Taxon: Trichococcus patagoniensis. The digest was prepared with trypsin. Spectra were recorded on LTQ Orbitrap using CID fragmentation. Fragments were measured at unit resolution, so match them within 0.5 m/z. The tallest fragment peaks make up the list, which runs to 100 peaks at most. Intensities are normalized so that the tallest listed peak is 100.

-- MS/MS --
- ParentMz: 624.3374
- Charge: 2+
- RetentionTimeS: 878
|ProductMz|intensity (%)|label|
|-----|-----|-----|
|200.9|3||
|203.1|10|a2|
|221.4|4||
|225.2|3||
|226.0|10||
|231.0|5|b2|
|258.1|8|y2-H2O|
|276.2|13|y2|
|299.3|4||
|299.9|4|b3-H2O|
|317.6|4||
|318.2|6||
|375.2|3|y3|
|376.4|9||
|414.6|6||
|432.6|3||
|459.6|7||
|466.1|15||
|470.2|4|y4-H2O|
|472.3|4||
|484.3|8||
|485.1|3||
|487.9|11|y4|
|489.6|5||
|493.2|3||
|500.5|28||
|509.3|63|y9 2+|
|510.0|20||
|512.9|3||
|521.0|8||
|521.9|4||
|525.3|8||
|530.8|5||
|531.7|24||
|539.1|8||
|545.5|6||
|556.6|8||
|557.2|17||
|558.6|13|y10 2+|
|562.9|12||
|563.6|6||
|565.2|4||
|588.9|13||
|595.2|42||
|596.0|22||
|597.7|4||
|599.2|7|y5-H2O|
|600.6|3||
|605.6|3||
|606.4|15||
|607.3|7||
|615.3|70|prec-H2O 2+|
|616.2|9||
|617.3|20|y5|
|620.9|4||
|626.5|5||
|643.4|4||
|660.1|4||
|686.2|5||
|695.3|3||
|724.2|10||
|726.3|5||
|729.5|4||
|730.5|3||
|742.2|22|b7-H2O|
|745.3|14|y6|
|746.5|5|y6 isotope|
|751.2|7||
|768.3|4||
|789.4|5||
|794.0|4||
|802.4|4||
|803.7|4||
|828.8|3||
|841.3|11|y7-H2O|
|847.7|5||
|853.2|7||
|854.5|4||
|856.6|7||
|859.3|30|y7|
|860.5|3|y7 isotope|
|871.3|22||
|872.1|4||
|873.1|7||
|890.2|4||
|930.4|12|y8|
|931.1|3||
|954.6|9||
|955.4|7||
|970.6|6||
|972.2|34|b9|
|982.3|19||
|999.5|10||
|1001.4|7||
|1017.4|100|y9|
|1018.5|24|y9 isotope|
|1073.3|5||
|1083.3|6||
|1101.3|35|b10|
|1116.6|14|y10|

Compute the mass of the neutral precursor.
The neutral mass is 1246.660 Da, from (m/z − 1.00728) × 2.

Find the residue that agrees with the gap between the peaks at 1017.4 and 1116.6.
The spacing comes out at 99.2. That corresponds to valine (V), residue mass 99.1.

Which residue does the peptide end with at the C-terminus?
The residue is lysine (K).

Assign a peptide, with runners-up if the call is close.
MVSANKELVEK - 0.99

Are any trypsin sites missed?
n = 1; after K6.

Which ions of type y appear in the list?
y2, y3, y4, y5, y6, y7, y8, y9 and y10.